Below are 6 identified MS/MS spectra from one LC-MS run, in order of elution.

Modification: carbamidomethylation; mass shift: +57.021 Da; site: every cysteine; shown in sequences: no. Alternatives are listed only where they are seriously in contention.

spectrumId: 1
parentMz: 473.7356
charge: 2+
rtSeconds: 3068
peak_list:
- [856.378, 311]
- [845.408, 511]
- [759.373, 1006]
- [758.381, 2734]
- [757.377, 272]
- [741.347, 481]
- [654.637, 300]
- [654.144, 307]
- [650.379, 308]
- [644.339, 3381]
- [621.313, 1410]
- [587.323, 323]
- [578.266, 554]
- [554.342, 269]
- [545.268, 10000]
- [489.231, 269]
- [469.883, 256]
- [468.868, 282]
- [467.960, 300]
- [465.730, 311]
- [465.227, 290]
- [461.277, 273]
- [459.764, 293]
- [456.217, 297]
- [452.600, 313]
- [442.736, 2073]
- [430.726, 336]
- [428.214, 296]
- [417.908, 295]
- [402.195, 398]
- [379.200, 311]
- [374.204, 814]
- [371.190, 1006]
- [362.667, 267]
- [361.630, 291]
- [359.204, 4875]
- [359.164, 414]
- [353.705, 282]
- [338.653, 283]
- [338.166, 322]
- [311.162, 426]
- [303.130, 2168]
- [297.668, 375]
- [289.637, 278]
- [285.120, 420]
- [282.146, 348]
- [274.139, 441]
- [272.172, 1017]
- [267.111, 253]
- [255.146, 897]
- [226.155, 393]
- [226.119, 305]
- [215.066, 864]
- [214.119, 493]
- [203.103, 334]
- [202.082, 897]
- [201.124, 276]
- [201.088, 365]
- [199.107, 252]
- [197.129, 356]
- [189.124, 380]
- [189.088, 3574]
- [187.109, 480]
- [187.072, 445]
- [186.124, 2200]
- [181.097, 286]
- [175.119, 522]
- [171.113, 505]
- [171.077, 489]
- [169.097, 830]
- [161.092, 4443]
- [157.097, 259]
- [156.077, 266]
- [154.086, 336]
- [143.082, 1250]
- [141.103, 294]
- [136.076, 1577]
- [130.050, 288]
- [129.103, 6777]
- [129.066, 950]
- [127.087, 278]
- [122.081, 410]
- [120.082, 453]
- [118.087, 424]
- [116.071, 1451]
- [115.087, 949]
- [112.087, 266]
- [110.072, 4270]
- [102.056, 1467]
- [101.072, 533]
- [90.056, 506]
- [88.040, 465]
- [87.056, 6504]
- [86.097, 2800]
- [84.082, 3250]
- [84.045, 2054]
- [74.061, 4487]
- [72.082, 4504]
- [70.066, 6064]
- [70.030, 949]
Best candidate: TSNVADSPR
Reliability: confident, 99%
Other contenders: n/a
Modifications: none | Mass error: +5.4 ppm
Labelled peaks:
- 70.066: imm P
- 72.082: imm V
- 74.061: a1+
- 87.056: imm N
- 88.040: imm D
- 112.087: imm R-NH3
- 161.092: a2+
- 171.077: b2-H2O+
- 171.113: int. VA
- 175.119: y1+
- 186.124: int. NV-CO
- 187.072: int. AD
- 189.088: b2+
- 202.082: int. SN
- 214.119: int. NV
- 255.146: y2-NH3+
- 272.172: y2+
- 285.120: b3-H2O+
- 303.130: b3+
- 359.204: y3+
- 374.204: a4+
- 402.195: b4+
- 545.268: y5+
- 644.339: y6+
- 741.347: y7-NH3+
- 758.381: y7+
- 845.408: y8+

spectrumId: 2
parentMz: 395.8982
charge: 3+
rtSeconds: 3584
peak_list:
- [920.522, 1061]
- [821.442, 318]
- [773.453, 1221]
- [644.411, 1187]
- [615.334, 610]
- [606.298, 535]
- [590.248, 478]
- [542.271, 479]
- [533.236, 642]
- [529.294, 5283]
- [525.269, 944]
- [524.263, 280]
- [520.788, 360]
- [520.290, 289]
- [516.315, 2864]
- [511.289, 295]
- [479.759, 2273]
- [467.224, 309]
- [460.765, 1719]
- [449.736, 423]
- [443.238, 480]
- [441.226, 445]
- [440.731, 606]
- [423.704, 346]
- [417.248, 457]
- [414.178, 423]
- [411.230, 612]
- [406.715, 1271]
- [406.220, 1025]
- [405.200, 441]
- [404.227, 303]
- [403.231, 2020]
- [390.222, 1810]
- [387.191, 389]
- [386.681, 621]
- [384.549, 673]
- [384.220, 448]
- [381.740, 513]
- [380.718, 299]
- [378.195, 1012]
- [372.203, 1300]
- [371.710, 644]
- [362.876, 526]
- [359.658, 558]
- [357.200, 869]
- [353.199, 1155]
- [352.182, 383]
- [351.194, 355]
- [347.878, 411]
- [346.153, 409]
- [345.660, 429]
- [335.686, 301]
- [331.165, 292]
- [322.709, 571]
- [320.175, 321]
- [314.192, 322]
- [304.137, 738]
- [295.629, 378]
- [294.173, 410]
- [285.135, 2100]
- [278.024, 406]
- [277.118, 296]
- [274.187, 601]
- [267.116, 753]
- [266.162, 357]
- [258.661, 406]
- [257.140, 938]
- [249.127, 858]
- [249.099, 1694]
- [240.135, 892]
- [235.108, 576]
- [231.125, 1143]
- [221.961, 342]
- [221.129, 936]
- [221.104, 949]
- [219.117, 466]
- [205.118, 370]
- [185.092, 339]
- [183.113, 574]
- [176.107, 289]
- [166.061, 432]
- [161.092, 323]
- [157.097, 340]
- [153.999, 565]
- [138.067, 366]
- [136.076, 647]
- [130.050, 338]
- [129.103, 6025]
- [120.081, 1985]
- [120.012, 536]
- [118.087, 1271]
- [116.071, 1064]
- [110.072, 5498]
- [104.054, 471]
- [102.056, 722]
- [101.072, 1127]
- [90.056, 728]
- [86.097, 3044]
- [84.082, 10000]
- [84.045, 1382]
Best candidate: KHFEKLERV
Reliability: confident, 99%
Other contenders: n/a
Modifications: none | Mass error: +5.2 ppm
Labelled peaks:
- 84.045: imm E-H2O
- 84.082: imm K-NH3
- 86.097: imm L/I
- 102.056: imm E
- 110.072: imm H
- 118.087: y1+
- 120.081: imm F
- 258.661: y4++
- 266.162: b2+
- 274.187: y2+
- 314.192: y5-NH3++
- 322.709: y5++
- 335.686: b5++
- 353.199: y8+++
- 390.222: p-NH3+++
- 403.231: y3+
- 414.178: int. HFE
- 460.765: y7++
- 516.315: y4+
- 520.290: y8-H2O++
- 520.788: y8-H2O++ isotope
- 524.263: b4-H2O+
- 529.294: y8++
- 542.271: b4+
- 644.411: y5+
- 773.453: y6+
- 920.522: y7+

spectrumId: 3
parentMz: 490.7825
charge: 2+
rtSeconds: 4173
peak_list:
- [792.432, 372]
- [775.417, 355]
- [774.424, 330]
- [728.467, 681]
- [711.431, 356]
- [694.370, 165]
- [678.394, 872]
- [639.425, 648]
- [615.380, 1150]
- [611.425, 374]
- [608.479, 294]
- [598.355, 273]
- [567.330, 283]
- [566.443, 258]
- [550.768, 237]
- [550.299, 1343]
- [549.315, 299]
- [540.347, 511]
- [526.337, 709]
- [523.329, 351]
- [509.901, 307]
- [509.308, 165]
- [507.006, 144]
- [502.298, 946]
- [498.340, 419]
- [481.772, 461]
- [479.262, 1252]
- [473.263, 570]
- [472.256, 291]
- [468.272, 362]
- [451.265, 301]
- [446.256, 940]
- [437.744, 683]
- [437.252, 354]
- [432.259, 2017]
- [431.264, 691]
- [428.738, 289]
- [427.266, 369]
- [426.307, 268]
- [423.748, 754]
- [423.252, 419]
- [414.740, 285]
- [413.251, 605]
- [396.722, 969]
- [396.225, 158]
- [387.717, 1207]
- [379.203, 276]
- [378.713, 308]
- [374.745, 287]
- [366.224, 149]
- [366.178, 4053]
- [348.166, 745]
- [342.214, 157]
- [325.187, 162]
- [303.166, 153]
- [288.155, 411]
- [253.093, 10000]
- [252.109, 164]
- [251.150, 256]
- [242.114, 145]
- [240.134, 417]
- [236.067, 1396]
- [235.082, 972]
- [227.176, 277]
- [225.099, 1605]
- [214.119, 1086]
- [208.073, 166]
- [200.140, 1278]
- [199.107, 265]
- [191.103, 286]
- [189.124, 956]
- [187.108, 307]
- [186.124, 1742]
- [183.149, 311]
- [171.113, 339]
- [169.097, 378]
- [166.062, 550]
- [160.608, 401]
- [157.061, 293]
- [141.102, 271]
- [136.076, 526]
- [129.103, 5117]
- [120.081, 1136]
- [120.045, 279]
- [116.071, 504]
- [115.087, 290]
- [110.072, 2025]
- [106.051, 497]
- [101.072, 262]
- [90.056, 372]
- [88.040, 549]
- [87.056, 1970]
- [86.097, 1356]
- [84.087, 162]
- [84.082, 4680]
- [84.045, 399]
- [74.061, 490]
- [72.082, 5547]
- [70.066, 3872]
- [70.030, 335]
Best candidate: DHLIAKNVA
Reliability: confident, 99%
Other contenders: n/a
Modifications: none | Mass error: +5.5 ppm
Labelled peaks:
- 72.082: imm V
- 84.082: imm K-NH3
- 86.097: imm L/I
- 87.056: imm N
- 88.040: a1+
- 90.056: y1+
- 110.072: imm H
- 171.113: y2-H2O+
- 186.124: int. NV-CO
- 189.124: y2+
- 200.140: int. AK
- 214.119: int. NV
- 225.099: a2+
- 227.176: int. LI
- 235.082: b2-H2O+
- 240.134: b4++
- 251.150: int. HL
- 253.093: b2+
- 303.166: y3+
- 342.214: int. KNV
- 348.166: b3-H2O+
- 366.178: b3+
- 387.717: b7-H2O++
- 396.722: b7++
- 413.251: y4-H2O+
- 426.307: int. LIAK
- 427.266: int. IAKN
- 431.264: y4+
- 437.252: b8-H2O++
- 437.744: b8-NH3++
- 446.256: b8++
- 451.265: a4+
- 479.262: b4+
- 481.772: p-H2O++
- 502.298: y5+
- 550.299: b5+
- 598.355: y6-NH3+
- 615.380: y6+
- 678.394: b6+
- 728.467: y7+
- 774.424: b7-H2O+
- 775.417: b7-NH3+
- 792.432: b7+

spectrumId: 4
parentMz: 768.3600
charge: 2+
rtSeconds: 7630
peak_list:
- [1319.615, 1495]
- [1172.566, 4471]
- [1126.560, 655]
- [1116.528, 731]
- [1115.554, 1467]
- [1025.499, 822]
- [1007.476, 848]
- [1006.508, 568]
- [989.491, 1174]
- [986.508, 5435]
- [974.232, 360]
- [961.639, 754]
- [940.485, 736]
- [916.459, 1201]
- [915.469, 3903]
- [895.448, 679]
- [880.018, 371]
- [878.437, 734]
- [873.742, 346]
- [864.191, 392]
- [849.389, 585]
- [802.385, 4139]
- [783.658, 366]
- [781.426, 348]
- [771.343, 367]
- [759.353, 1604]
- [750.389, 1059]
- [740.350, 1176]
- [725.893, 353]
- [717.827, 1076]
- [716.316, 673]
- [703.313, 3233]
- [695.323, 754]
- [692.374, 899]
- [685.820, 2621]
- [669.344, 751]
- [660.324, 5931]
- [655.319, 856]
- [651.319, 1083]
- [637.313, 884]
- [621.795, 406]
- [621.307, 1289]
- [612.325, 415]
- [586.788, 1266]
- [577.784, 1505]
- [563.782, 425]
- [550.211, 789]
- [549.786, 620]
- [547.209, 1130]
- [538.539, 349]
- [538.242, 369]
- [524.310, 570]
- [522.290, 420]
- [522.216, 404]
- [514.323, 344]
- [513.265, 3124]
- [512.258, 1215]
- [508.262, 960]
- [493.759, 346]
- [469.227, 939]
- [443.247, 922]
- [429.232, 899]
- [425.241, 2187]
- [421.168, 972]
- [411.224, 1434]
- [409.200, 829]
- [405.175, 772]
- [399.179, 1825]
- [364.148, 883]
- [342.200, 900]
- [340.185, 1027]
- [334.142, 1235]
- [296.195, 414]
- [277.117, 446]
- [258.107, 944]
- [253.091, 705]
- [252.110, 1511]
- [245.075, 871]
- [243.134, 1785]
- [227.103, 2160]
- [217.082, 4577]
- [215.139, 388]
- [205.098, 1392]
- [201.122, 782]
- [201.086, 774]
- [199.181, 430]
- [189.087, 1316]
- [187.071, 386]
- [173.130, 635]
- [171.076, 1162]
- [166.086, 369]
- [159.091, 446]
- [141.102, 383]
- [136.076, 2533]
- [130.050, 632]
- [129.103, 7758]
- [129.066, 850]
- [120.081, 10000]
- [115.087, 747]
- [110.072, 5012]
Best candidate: TDFGEALVRHDEF
Reliability: confident, 99%
Other contenders: n/a
Modifications: none | Mass error: +0.1 ppm
Labelled peaks:
- 110.072: imm H
- 120.081: imm F
- 166.086: y1+
- 187.071: int. GE
- 189.087: a2+
- 201.086: int. EA
- 205.098: int. FG
- 217.082: b2+
- 245.075: int. DE
- 253.091: int. HD
- 258.107: int. GEA
- 277.117: y2-H2O+
- 334.142: int. FGE
- 364.148: b3+
- 405.175: int. FGEA
- 421.168: b4+
- 493.759: y8++
- 508.262: int. VRHD
- 522.216: a5+
- 547.209: y4+
- 550.211: b5+
- 563.782: b10++
- 577.784: y10-H2O++
- 586.788: y10++
- 621.307: b11++
- 651.319: y11-H2O++
- 660.324: y11++
- 685.820: b12++
- 703.313: y5+
- 716.316: b7-H2O+
- 717.827: y12++
- 759.353: p-H2O++
- 802.385: y6+
- 915.469: y7+
- 986.508: y8+
- 989.491: b9+
- 1115.554: y9+
- 1126.560: b10+
- 1172.566: y10+
- 1319.615: y11+

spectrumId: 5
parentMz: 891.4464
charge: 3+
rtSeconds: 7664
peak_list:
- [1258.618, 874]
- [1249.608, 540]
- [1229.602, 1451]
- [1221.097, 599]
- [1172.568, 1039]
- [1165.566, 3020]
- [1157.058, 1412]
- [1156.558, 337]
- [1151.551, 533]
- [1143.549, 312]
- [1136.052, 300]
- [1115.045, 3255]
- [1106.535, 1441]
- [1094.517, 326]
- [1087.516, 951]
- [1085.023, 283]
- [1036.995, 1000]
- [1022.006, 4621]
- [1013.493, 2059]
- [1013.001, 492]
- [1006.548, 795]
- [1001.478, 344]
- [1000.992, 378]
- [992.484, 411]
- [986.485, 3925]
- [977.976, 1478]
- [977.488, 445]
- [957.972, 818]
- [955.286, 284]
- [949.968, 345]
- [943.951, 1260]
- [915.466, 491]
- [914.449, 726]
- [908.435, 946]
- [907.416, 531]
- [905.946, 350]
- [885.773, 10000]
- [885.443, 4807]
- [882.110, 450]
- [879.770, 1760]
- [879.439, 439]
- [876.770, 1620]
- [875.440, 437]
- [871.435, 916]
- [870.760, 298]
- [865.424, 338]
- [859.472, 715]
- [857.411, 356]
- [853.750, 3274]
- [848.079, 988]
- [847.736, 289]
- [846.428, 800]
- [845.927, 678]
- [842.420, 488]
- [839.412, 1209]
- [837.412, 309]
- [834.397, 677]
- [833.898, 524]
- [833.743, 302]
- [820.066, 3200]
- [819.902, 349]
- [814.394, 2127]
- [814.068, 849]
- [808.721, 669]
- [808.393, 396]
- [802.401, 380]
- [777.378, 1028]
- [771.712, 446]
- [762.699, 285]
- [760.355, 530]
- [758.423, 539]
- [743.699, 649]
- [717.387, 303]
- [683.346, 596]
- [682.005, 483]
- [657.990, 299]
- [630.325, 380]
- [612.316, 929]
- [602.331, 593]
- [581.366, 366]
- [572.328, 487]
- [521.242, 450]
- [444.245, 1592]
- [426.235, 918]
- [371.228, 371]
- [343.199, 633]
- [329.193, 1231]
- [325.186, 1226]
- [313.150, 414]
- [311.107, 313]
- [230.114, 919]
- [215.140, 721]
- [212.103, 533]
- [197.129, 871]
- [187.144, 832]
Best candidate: LTQTWAGSHSMRYFFTSVSRPGR
Reliability: confident, 99%
Other contenders: n/a
Modifications: none | Mass error: +3.6 ppm
Labelled peaks:
- 187.144: a2+
- 197.129: b2-H2O+
- 212.103: int. TQ-H2O
- 215.140: b2+
- 230.114: int. TQ
- 325.186: b3-H2O+
- 329.193: y3+
- 343.199: b3+
- 426.235: b4-H2O+
- 444.245: b4+
- 572.328: y5+
- 602.331: a5+
- 612.316: b5-H2O+
- 630.325: b5+
- 683.346: b6-H2O+
- 758.423: y7+
- 760.355: b13++
- 777.378: y20+++
- 802.401: y13++
- 820.066: y21+++
- 833.898: b14++
- 834.397: b14++ isotope
- 837.412: y14-NH3++
- 845.927: y14++
- 846.428: y14++ isotope
- 853.750: y22+++
- 859.472: y8+
- 885.443: p-H2O+++
- 885.773: p-NH3+++
- 905.946: y15-NH3++
- 907.416: b15++
- 914.449: y15++
- 957.972: y16++
- 977.488: y17-H2O++
- 977.976: y17-NH3++
- 986.485: y17++
- 1001.478: b17++
- 1006.548: y9+
- 1013.001: y18-H2O++
- 1013.493: y18-NH3++
- 1022.006: y18++
- 1094.517: b19++
- 1106.535: y19-NH3++
- 1115.045: y19++
- 1156.558: y20-H2O++
- 1157.058: y20-NH3++
- 1165.566: y20++
- 1172.568: b20++
- 1221.097: b21++
- 1229.602: y21++
- 1249.608: b22++

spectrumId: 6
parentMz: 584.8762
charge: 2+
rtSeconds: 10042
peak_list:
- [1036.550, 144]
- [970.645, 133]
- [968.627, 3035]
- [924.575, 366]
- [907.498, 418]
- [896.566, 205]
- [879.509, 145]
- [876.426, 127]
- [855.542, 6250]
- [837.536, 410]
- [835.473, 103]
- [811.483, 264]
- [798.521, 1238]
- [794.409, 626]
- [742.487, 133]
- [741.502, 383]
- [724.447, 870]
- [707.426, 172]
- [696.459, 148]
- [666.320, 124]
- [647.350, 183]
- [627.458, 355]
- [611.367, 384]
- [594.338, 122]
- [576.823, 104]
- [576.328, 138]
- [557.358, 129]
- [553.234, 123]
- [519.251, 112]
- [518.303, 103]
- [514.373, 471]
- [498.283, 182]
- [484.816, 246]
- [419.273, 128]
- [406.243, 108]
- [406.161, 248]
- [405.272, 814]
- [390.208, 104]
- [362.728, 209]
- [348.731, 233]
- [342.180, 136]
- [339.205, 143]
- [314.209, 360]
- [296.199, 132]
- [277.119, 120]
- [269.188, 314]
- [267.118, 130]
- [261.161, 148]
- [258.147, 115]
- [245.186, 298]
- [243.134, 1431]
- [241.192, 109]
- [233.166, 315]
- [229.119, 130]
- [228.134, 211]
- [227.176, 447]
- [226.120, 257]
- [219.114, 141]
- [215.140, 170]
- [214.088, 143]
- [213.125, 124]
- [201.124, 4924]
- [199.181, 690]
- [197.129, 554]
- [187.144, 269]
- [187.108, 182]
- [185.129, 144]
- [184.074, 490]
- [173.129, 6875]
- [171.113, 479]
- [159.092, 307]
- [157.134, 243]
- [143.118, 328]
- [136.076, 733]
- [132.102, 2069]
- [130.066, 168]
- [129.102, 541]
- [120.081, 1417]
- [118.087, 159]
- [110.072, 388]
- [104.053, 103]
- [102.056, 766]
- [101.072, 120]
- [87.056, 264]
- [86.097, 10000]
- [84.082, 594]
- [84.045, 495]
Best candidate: SLLGGNIRLLL
Reliability: confident, 99%
Other contenders: n/a
Modifications: none | Mass error: +3.3 ppm
Labelled peaks:
- 86.097: imm L/I
- 87.056: imm N
- 132.102: y1+
- 143.118: int. LG-CO
- 171.113: int. LG
- 173.129: a2+
- 201.124: b2+
- 227.176: y2-H2O+
- 228.134: int. NI
- 245.186: y2+
- 296.199: b3-H2O+
- 314.209: b3+
- 342.180: int. LGGN
- 406.243: b8++
- 484.816: y9++
- 514.373: y4+
- 627.458: y5+
- 741.502: y6+
- 798.521: y7+
- 811.483: b8+
- 855.542: y8+
- 968.627: y9+

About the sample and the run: Sample origin: Homo sapiens. Recorded for this sample: material: glioblastoma cell line cells. Fragmented using HCD.